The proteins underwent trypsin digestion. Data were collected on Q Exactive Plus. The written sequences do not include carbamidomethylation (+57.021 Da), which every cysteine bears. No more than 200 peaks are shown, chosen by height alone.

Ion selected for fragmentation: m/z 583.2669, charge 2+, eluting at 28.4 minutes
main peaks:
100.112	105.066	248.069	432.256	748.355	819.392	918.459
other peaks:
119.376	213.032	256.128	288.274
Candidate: SCVASNDVGTR [strong, 90%]
Error: -0.1 ppm
Matched intensity: 66%
Bond coverage: 4 of 10
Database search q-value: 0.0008
Neutral mass: 1164.519 Da
Order not fixed by the main ion series: S1-C2, S5-D7, V8-R11
Fragment assignments:
432.256,y4
748.355,y7
819.392,y8
918.459,y9
248.069,b2